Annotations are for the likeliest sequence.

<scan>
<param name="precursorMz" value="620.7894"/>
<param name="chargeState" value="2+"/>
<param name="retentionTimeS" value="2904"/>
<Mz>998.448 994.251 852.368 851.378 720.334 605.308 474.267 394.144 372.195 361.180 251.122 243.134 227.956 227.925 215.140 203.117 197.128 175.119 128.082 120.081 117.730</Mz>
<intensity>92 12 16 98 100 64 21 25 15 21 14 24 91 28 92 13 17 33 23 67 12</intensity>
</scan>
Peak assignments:
imm. F: 120.081
y1: 175.119
a2: 215.140
b2: 243.134
y3: 361.180
b3-H2O: 372.195
FMD internal: 394.144
y4: 474.267
y5: 605.308
y6: 720.334
y7: 851.378
y8: 998.448
Likeliest peptide: ELFMDMLADR (very strong, 99%)
Calculated mass: 1239.5628 Da
Matched intensity: 74%
Bonds covered: 7 of 9
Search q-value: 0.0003
Neutral mass: 1239.564 Da

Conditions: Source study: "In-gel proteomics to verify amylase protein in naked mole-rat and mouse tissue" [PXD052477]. Species listed for the study: Mus musculus and Heterocephalus glaber. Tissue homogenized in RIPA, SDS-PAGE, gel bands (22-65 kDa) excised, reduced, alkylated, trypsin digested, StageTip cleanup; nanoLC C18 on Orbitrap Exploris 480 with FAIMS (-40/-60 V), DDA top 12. Sample conditions: extract: in-gel tryptic digest. For digestion, trypsin was used. Instrument: Orbitrap Exploris 480 (fragmentation by HCD).